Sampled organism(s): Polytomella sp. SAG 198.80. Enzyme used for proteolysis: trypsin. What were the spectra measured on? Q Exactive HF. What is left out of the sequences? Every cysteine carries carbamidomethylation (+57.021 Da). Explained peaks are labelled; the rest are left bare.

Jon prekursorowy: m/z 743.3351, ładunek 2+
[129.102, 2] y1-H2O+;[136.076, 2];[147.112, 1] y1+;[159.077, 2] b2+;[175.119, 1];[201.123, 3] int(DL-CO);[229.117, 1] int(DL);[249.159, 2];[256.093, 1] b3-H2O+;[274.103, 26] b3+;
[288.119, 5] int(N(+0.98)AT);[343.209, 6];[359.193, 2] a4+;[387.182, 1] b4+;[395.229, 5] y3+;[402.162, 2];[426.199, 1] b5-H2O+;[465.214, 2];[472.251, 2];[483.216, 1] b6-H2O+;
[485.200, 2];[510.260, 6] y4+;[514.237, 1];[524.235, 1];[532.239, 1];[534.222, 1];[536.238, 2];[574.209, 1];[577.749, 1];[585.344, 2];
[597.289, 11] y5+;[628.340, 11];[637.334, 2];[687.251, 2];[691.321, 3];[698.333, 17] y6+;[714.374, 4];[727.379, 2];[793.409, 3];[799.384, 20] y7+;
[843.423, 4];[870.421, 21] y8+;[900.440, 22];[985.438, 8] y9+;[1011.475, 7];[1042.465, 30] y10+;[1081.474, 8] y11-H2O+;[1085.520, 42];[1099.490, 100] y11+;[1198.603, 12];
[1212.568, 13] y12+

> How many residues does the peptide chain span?
15 amino acid residues.

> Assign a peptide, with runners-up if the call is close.
TGDLGGN(+0.98)ATTSDFTK
Certainty: 0.99
Alternatives: none

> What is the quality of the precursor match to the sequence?
We calculate m/z 743.3388, so the error is -5.0 ppm.

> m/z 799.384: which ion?
m/z 799.384 is y7+: the last 7 residues (TTSDFTK), charge 1+.

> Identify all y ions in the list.
y1, y3, y4, y5, y6, y7, y8, y9, y10, y11 and y12.